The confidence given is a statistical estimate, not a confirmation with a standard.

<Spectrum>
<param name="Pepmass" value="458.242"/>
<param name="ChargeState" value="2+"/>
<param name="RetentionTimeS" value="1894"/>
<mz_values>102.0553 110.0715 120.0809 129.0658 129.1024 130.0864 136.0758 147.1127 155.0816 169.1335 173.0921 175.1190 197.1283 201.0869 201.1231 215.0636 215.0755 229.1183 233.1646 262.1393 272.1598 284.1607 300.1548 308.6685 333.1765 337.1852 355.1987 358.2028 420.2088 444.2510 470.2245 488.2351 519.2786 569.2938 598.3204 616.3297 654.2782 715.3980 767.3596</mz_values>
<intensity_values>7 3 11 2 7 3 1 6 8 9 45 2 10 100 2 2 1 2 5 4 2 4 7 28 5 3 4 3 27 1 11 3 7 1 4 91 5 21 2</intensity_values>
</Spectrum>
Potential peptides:
#1 AEVPVSADK [0.99]
PTMs: none
Elemental formula: C39H66N10O15
Share of listed intensity explained: 89%
Bond coverage: 7 of 8
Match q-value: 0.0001
Protein's organism: Mus musculus
Observed mass: 914.469 Da
Stretches of unproven order: A1-E2
What each peak is:
147.1127: y1
262.1393: y2
333.1765: y3
420.2088: y4
519.2786: y5
616.3297: y6
308.6685: y6 2+
715.3980: y7
358.2028: y7 2+
201.0869: b2
300.1548: b3
129.1024: y1-H2O
130.0864: y1-NH3
598.3204: y6-H2O
173.0921: a2
272.1598: a3
169.1335: internal-VP-CO
197.1283: internal-VP
201.1231: internal-EV-CO
229.1183: internal-EV
284.1607: internal-PVS
355.1987: internal-PVSA
470.2245: internal-PVSAD
102.0553: Imm-E

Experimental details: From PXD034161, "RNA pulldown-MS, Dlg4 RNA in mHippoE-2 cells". Origin (species): Mus musculus. The sample: strain: mHippoE-2; material: hippocampal cell line lysate; extract: RNA pulldown, streptavidin-agarose, biotin elution. The proteins were cleaved with trypsin. Source instrument: Q Exactive HF.